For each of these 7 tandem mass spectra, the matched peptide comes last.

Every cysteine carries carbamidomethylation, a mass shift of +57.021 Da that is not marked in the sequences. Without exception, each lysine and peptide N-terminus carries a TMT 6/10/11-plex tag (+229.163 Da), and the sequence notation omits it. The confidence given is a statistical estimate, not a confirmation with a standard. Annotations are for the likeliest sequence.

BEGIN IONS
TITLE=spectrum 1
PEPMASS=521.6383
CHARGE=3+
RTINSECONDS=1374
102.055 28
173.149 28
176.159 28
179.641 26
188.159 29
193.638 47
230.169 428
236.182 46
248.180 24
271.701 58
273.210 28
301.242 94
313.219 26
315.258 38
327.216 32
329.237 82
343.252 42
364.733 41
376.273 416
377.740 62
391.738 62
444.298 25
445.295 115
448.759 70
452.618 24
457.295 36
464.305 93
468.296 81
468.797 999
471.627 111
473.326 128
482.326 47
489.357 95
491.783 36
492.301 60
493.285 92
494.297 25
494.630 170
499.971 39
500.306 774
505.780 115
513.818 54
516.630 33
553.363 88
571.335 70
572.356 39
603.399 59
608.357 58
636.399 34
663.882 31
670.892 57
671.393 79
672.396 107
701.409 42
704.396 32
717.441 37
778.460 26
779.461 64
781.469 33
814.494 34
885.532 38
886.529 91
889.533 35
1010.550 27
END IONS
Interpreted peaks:
376.273 → y1 +K
489.357 → y2 +I
603.399 → y3 +N
717.441 → y4 +N
193.638 → b1 2+ +R
482.326 → b2-NH3
553.363 → b3-NH3
1010.550 → b7-CH4SO
500.306 → precursor-CH4SO 3+
102.055 → immonium E
230.169 → tag ion
Rank 1: RLAM[+15.9949]ENNIK
Reliability: highly likely, 90%
Also possible: n/a
Molecular formula: C61[13C]8H121N17[15N]2O19S
Theoretical neutral mass: 1561.9016 Da
Precursor neutral mass: 1561.893 Da

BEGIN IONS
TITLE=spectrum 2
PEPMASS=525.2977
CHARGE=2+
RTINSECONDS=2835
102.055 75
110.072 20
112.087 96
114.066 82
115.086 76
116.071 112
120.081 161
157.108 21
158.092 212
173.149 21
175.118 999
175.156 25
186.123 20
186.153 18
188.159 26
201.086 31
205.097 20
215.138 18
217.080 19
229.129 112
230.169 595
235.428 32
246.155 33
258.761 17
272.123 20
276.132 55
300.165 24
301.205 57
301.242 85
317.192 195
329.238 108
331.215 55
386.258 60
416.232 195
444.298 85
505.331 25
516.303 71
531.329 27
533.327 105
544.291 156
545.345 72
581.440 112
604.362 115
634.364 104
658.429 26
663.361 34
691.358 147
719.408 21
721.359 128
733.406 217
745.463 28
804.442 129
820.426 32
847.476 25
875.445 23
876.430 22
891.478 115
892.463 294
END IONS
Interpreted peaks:
175.118 → y1 +R
246.155 → y2 +A
634.364 → y5 +QFI
301.205 → b1 +A
416.232 → b2 +D
544.291 → b3 +Q
691.358 → b4 +F
804.442 → b5 +I
157.108 → y1-H2O
158.092 → y1-NH3
229.129 → y2-NH3
663.361 → a4
276.132 → internal-QF
112.087 → immonium R-NH3
120.081 → immonium F
230.169 → tag ion
Rank 1: ADQFIAR
Reliability: almost certain, 98%
Also possible: n/a
Molecular formula: C44[13C]4H77N12[15N]O13
Theoretical neutral mass: 1048.5868 Da
Precursor neutral mass: 1048.581 Da

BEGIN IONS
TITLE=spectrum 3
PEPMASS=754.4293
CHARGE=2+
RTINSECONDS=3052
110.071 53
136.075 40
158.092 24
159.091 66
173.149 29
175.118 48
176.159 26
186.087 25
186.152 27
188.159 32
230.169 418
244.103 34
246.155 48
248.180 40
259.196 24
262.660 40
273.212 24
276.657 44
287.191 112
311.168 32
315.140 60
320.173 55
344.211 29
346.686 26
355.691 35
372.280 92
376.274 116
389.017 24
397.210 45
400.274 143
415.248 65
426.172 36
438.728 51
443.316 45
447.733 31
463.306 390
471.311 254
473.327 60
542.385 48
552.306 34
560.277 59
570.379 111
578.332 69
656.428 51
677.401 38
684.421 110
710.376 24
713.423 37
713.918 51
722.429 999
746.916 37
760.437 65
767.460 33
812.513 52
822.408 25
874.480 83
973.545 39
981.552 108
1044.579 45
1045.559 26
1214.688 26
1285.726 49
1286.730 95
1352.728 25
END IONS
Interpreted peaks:
376.274 → y1 +K
463.306 → y2 +S
578.332 → y3 +D
677.401 → y4 +V
287.191 → b1 +G
400.274 → b2 +L
471.311 → b3 +A
570.379 → b4 +V
684.421 → b5 +N
1045.559 → b8 +M[+15.9949]VD
760.437 → y5-CH4SO
874.480 → y6-CH4SO
973.545 → y7-CH4SO
1044.579 → y8-CH4SO
767.460 → b6-CH4SO
981.552 → b8-CH4SO
259.196 → a1
372.280 → a2
443.316 → a3
542.385 → a4
656.428 → a5
722.429 → precursor-CH4SO 2+
230.169 → tag ion
Rank 1: GLAVNM[+15.9949]VDSK
Reliability: almost certain, 99%
Also possible: n/a
Molecular formula: C59[13C]8H116N14[15N]2O20S
Theoretical neutral mass: 1506.8482 Da
Precursor neutral mass: 1506.844 Da

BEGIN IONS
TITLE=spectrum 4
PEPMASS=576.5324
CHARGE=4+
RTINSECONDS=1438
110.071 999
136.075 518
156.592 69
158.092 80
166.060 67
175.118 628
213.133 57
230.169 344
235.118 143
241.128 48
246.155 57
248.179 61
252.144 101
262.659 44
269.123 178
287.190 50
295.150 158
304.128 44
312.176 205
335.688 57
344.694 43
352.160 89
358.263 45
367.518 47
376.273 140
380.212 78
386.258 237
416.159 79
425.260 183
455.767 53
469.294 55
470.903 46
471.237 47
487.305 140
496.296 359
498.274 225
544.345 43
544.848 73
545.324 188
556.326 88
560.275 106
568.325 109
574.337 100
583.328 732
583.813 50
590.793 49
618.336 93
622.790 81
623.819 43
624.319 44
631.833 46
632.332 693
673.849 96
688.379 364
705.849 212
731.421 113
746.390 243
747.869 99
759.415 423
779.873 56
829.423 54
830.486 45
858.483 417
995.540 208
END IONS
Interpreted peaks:
175.118 → y1 +R
312.176 → y2 +H
156.592 → y2 2+
425.260 → y3 +I
213.133 → y3 2+
496.296 → y4 +A
583.328 → y5 +S
746.390 → y6 +Y
287.190 → b1 +G
386.258 → b2 +V
487.305 → b3 +T
574.337 → b4 +S
688.379 → b5 +N
759.415 → b6 +A
858.483 → b7 +V
995.540 → b8 +H
498.274 → b8 2+
632.332 → b11 2+ +PGN
705.849 → b12 2+ +M[+15.9949]
158.092 → y1-NH3
295.150 → y2-NH3
829.423 → y7-CH4SO
469.294 → b3-H2O
556.326 → b4-H2O
623.819 → b11-NH3 2+
358.263 → a2
731.421 → a6
830.486 → a7
235.118 → internal-HP
269.123 → internal-PGN
416.159 → internal-PGNM[+15.9949]
110.071 → immonium H
136.075 → immonium Y
230.169 → tag ion
624.319 → b11-NH3 2+ 13C
Rank 1: GVTSNAVHPGNM[+15.9949]M[+15.9949]YSAIHR
Reliability: almost certain, 99%
Also possible: n/a
Molecular formula: C94[13C]4H156N29[15N]O30S2
Theoretical neutral mass: 2302.1150 Da
Precursor neutral mass: 2302.100 Da

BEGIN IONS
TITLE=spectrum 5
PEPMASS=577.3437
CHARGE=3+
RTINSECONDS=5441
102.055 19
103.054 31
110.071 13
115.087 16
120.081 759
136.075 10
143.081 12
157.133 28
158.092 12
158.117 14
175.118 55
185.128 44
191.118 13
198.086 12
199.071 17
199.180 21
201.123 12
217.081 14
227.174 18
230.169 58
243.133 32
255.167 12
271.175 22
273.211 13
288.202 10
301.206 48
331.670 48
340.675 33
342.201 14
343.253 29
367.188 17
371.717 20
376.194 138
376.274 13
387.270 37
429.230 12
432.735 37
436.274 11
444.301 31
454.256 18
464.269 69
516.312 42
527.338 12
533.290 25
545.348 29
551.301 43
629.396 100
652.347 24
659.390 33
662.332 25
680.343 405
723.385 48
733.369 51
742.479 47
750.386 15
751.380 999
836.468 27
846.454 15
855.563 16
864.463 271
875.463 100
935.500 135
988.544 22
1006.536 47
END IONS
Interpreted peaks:
175.118 → y1 +R
288.202 → y2 +L
387.270 → y3 +V
516.312 → y4 +E
629.396 → y5 +L
742.479 → y6 +I
855.563 → y7 +L
343.253 → b1 +L
444.301 → b2 +T
545.348 → b3 +T
659.390 → b4 +N
875.463 → b6 +TD
988.544 → b7 +L
158.092 → y1-NH3
271.175 → y2-NH3
527.338 → b3-H2O
102.055 → immonium E
230.169 → tag ion
Rank 1: LTTNTDLILEVLR
Reliability: highly likely, 90%
Also possible: n/a
Molecular formula: C74[13C]4H137N18[15N]O24
Theoretical neutral mass: 1729.0188 Da
Precursor neutral mass: 1729.009 Da

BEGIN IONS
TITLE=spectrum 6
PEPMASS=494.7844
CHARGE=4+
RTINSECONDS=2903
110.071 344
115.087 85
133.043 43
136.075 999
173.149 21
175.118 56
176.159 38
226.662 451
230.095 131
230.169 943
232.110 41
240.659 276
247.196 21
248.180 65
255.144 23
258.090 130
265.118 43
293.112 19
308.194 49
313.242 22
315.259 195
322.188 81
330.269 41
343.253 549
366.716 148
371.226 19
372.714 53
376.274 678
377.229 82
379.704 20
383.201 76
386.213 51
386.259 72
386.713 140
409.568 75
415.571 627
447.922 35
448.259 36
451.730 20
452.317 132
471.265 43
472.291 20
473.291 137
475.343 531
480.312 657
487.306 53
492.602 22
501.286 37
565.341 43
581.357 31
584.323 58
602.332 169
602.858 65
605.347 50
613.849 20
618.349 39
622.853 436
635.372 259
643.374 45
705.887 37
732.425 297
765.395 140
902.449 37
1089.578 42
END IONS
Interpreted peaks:
376.274 → y1 +K
475.343 → y2 +V
635.372 → y3 +C
732.425 → y4 +P
366.716 → y4 2+
602.858 → y6 2+ +KD
343.253 → b1 +L
480.312 → b2 +H
240.659 → b2 2+
643.374 → b3 +Y
322.188 → b3 2+
386.713 → b4 2+ +E
565.341 → b5 2+ +K
377.229 → b5 3+
622.853 → b6 2+ +D
415.571 → b6 3+
447.922 → b7 3+ +P
618.349 → y3-NH3
613.849 → b6-H2O 2+
315.259 → a1
452.317 → a2
230.095 → internal-PC-CO
258.090 → internal-PC
265.118 → internal-YE-CO
293.112 → internal-YE
473.291 → internal-KD
487.306 → internal-EK
584.323 → internal-EKD-H2O
602.332 → internal-EKD
765.395 → internal-YEKD
110.071 → immonium H
133.043 → immonium C(cam)
136.075 → immonium Y
230.169 → tag ion
448.259 → b7 3+ 13C
Rank 1: LHYEKDPCVK
Reliability: almost certain, 99%
Also possible: n/a
Molecular formula: C81[13C]12H149N18[15N]3O23S
Theoretical neutral mass: 1975.1170 Da
Precursor neutral mass: 1975.108 Da

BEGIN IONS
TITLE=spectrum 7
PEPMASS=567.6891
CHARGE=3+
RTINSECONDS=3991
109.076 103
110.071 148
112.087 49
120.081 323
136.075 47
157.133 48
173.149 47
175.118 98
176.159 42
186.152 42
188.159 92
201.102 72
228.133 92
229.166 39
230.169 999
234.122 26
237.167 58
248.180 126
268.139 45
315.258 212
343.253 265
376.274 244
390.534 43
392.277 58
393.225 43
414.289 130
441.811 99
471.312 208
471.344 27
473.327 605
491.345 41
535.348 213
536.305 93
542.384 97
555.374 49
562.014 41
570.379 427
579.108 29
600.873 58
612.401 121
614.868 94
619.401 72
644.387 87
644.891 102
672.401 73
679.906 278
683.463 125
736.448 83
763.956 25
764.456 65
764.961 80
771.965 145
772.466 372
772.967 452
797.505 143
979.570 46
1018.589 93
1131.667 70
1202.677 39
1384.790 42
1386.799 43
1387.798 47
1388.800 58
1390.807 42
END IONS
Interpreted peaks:
376.274 → y1 +K
473.327 → y2 +P
237.167 → y2 2+
1018.589 → y6
644.387 → y9 2+ +GVI
679.906 → y10 2+ +A
343.253 → b1 +L
414.289 → b2 +A
471.312 → b3 +G
570.379 → b4 +V
683.463 → b5 +I
797.505 → b6 +N
614.868 → b9 2+ +FQR
612.401 → y3-NH3
315.258 → a1
542.384 → a4
562.014 → precursor-NH3 3+
228.133 → internal-IN
112.087 → immonium R-NH3
120.081 → immonium F
230.169 → tag ion
644.891 → y9 2+ 13C
Rank 1: LAGVINFQRPK
Reliability: almost certain, 99%
Also possible: n/a
Molecular formula: C73[13C]8H135N19[15N]2O18
Theoretical neutral mass: 1700.0503 Da
Precursor neutral mass: 1700.045 Da

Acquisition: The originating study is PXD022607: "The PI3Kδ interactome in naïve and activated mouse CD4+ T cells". Sample: Mus musculus. Sample details: material: CD4+ T cell blasts; extract: streptavidin affinity purification; mixed: p110δ-AviTag vs control pull-down, unstimulated vs TCR-stimulated. Proteins were proteolysed with trypsin. MS2 spectra: HCD, acquired on Q Exactive Plus.